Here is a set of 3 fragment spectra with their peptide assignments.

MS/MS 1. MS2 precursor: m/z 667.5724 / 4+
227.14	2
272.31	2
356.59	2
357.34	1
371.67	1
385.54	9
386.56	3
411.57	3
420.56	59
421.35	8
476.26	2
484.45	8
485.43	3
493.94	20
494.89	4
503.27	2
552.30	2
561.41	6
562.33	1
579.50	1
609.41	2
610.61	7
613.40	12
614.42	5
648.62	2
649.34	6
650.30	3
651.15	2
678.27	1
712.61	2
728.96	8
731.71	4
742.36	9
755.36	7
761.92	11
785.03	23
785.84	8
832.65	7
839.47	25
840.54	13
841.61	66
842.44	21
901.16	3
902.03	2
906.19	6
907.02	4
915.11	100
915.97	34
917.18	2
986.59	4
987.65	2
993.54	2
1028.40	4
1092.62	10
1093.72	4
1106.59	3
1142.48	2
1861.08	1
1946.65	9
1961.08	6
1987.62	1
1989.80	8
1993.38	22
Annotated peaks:
- 272.31: y2
- 385.54: y3
- 386.56: y3+i
- 420.56: y7(2+)
- 476.26: b4
- 484.45: y4
- 485.43: y4+i
- 493.94: y8(2+)
- 613.40: y5
- 614.42: y5+i
- 731.71: y18(3+)
- 742.36: y6
- 755.36: y19(3+)
- 785.03: b13(2+)
- 839.47: y7
- 840.54: y7+i
- 841.61: b14(2+)
- 915.11: b15(2+)
- 986.59: y8
- 987.65: y8+i
- 1028.40: b17(2+)
- 1092.62: b18(2+)
- 1142.48: b19(2+)
Proposed peptide: AWM[Oxidation]APQDQPHENFIFPEEVLPR, 0.85
Mods: oxidation on M3 | Calculated monoisotopic mass: 2666.2588 Da | Cleavages seen: 10 of 21

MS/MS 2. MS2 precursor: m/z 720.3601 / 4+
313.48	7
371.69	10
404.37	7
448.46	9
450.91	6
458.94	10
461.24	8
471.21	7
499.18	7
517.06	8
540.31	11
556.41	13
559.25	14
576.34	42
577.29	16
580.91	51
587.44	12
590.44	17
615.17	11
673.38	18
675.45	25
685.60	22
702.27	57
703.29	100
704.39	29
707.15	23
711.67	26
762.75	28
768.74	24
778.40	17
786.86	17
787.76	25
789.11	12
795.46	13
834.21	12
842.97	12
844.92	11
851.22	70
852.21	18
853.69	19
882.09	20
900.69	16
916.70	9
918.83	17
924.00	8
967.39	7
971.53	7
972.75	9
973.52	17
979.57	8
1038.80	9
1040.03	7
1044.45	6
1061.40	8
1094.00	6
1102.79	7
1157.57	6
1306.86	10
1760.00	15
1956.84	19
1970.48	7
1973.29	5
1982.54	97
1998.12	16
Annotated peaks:
- 404.37: y4
- 458.94: y9(2+)
- 471.21: a4
- 499.18: b4
- 540.31: b9(2+)
- 559.25: y6-17 or y11(2+)
- 576.34: y6
- 577.29: y6+i
- 587.44: y12(2+)
- 675.45: y7
- 703.29: b12(2+)
- 778.40: y16-17(2+) or y16-18(2+)
- 786.86: y16(2+)
- 851.22: y17(2+)
- 853.69: b15(2+)
- 882.09: b16(2+)
- 900.69: y18(2+)
- 916.70: y9
- 1038.80: b19(2+)
- 1061.40: b9-18
- 1102.79: b20(2+)
- 1998.12: y20-17
Proposed peptide: QQIESYDQSVQVSNVGTVLQVGDGTAR, 0.90
Mods: none | Calculated monoisotopic mass: 2877.4104 Da | Cleavages seen: 12 of 26

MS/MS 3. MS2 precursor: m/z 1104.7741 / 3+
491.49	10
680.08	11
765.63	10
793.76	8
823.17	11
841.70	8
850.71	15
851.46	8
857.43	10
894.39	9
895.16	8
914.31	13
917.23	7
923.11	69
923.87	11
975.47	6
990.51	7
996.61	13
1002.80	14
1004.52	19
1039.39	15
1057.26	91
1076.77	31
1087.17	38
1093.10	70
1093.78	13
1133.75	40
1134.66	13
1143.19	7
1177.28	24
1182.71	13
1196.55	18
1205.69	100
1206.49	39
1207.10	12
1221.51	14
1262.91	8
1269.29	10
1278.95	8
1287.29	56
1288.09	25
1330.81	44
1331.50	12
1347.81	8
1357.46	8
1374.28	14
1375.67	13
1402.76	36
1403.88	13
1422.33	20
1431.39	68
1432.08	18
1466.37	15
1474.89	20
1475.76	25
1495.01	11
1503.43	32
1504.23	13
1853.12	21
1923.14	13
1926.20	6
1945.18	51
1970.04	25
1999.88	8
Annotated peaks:
- 680.08: y14(2+)
- 765.63: y17(2+)
- 793.76: y18(2+)
- 841.70: y20-18(2+)
- 850.71: y20(2+)
- 857.43: y9
- 894.39: y21(2+)
- 914.31: y10
- 923.11: y22(2+)
- 1002.80: y36(3+)
- 1004.52: y23(2+)
- 1076.77: y25(2+)
- 1133.75: y27(2+)
- 1177.28: y28(2+)
- 1196.55: y29-18(2+)
- 1205.69: y29(2+)
- 1221.51: y13
- 1262.91: b31-18(2+)
- 1287.29: y30(2+)
- 1330.81: y31(2+)
- 1374.28: y32(2+)
- 1402.76: y33(2+)
- 1422.33: b35-18(2+) or y34-18(2+)
- 1431.39: y34(2+) or b35(2+)
- 1474.89: y35(2+)
- 1503.43: y36(2+)
Proposed peptide: GSYGSGGSSYGSGGGSYGSGGGGGGHGSYGSGSSSGGYR, 0.99
Mods: none | Calculated monoisotopic mass: 3311.3008 Da | Cleavages seen: 20 of 38

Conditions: The sample was obtained from Synechocystis sp. PCC 6803. The study characterises SliP4, a 37-amino-acid high-light-induced protein of Synechocystis sp. PCC 6803, and its association with photosystem I, photosystem II and NDH1 complexes. FLAG-tagged SliP4 and associated proteins were purified from wild-type, PSI-less and PSII-less backgrounds, separated by native and SDS gels, and gel bands or spots were identified by mass spectrometry. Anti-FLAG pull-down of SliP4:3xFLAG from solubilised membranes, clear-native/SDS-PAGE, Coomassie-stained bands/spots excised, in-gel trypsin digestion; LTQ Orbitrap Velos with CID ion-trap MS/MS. Digest: trypsin. Instrument = LTQ Orbitrap Velos. Low-resolution MS/MS; allow 0.5 m/z on fragment masses.